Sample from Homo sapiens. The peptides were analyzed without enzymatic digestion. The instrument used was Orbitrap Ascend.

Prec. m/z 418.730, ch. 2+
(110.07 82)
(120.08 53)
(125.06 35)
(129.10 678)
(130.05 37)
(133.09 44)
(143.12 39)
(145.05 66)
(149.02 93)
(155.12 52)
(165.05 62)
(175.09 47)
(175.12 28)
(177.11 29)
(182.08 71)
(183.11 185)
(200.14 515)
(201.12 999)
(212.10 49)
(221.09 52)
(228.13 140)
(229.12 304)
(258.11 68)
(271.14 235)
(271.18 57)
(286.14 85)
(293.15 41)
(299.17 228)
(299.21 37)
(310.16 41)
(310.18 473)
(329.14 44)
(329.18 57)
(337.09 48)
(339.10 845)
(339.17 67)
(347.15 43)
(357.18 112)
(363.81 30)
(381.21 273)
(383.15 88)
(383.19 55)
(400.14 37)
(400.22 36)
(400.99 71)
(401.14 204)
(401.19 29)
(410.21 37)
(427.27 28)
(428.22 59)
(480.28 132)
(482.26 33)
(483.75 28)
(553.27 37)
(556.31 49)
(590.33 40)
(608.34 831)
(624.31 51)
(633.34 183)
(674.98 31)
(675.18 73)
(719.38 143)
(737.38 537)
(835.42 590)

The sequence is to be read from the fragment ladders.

Since the precursor at m/z 418.730 has charge 2+, its neutral mass is 835.445 Da.

y ladder, starting at 19.018 for water plus a proton, read from the C-terminus:
y1 182.08: +163.06 = Y
y2 310.18: +128.10 = K
y3 381.21: +71.03 = A
y4 480.28: +99.07 = V
y(n) 608.34: +128.06 = tentatively Q, or A + G, order unknown
y(n) 737.38: +129.04 = E
Gap between the last y ion and the whole peptide (MH+): 99.07 = V

b series, read from the N-terminus, starting from a proton (1.007):
b2 229.12: +228.11 = tentatively D + L/I, or E + V, or M + P, order unknown
b3 286.14: +57.02 = G
b4 357.18: +71.04 = A

Assigned peptide VEGAVAKY, theoretical mass 835.444 Da.

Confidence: 99%
Peaks accounted for: y1 at 182.08 | AK internal at 200.14 | a2 at 201.12 | GAV internal at 228.13 | b2 at 229.12 | EGA internal at 258.11 | b3 at 286.14 | y2-NH3 at 293.15 | GAVA internal at 299.17 | VAK internal at 299.21 | y2 at 310.18 | a4 at 329.18 | b4-H2O at 339.17 | b4 at 357.18 | y3 at 381.21 | y4 at 480.28 | y6 at 608.34 | y7-H2O at 719.38 | y7 at 737.38